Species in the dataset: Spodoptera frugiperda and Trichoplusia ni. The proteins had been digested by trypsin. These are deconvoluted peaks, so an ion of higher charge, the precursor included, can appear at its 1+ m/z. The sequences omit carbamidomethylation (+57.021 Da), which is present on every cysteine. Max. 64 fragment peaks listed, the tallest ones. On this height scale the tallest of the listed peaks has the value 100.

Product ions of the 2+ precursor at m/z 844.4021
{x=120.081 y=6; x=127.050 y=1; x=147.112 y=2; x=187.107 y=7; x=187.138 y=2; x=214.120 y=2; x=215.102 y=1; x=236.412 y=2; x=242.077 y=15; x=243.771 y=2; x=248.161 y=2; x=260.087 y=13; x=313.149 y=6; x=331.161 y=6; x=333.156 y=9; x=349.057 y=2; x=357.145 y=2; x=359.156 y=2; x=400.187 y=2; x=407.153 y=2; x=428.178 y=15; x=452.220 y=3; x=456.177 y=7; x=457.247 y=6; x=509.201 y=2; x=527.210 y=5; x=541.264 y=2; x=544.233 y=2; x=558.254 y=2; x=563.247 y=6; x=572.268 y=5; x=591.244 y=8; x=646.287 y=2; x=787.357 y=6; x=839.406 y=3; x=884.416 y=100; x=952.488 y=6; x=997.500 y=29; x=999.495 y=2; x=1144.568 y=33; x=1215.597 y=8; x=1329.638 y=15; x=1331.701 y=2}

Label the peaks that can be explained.
120.081 (F immonium) | 127.050 (b2-H2O+) | 147.112 (y1+) | 187.107 (internal DV-CO) | 215.102 (internal DV) | 242.077 (b3-H2O+) | 260.087 (b3+) | 313.149 (internal PSQ) | 331.161 (a4+) | 333.156 (internal NAF) | 359.156 (b4+) | 407.153 (internal QDY) | 428.178 (internal PSQD) | 456.177 (b5-NH3+) | 457.247 (y3+) | 527.210 (b6-NH3+) | 544.233 (b6+) | 572.268 (y4+) | 787.357 (y6+) | 884.416 (y7+) | 997.500 (y8+) | 1144.568 (y9+) | 1215.597 (y10+) | 1329.638 (y11+)

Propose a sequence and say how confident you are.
{"GSDVNAFLPSQDYFK": "99%"}

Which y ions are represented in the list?
y1, y3, y4, y6, y7, y8, y9, y10 and y11.